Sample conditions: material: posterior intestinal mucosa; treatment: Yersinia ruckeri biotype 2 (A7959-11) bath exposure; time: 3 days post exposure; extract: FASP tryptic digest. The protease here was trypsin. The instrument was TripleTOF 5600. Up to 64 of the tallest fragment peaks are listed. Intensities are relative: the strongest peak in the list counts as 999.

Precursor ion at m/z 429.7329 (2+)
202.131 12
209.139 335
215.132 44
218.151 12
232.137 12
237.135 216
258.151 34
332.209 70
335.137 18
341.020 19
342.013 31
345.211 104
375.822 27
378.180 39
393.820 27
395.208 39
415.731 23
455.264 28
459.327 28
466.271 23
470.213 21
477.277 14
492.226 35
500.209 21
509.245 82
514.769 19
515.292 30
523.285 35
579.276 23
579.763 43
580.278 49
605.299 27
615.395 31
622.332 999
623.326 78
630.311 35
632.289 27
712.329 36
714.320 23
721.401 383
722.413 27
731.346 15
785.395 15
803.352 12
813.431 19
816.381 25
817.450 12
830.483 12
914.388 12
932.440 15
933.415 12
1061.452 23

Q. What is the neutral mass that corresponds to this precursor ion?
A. Using (m/z − 1.00728) × 2, the mass is 857.451 Da.

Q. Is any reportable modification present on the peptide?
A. Modifications to report: none.

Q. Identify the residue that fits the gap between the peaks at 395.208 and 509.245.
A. The residue mass of asparagine (N) is 114.043, which matches the gap of 114.037.

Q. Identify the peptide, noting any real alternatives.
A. HVLNYGR
Confidence in the match: 99%
Alternatives: none

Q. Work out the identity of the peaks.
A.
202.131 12 n/a
209.139 335 a(2)
215.132 44 n/a
218.151 12 n/a
232.137 12 y(2)
237.135 216 b(2)
258.151 34 n/a
332.209 70 b(3)-H2O
335.137 18 int. NYG
341.020 19 n/a
342.013 31 n/a
345.211 104 n/a
375.822 27 n/a
378.180 39 y(3)-NH3
393.820 27 n/a
395.208 39 y(3)
415.731 23 n/a
455.264 28 n/a
459.327 28 n/a
466.271 23 n/a
470.213 21 n/a
477.277 14 n/a
492.226 35 y(4)-NH3
500.209 21 n/a
509.245 82 y(4)
514.769 19 n/a
515.292 30 n/a
523.285 35 n/a
579.276 23 n/a
579.763 43 n/a
580.278 49 n/a
605.299 27 y(5)-NH3
615.395 31 n/a
622.332 999 y(5)
623.326 78 n/a
630.311 35 n/a
632.289 27 n/a
712.329 36 n/a
714.320 23 n/a
721.401 383 y(6)
722.413 27 n/a
731.346 15 n/a
785.395 15 n/a
803.352 12 n/a
813.431 19 n/a
816.381 25 n/a
817.450 12 n/a
830.483 12 n/a
914.388 12 n/a
932.440 15 n/a
933.415 12 n/a
1061.452 23 n/a

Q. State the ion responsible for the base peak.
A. The peak at m/z 622.332 comes from y(5), that is, the last 5 residues (LNYGR), charge 1+.

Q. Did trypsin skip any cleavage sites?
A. None.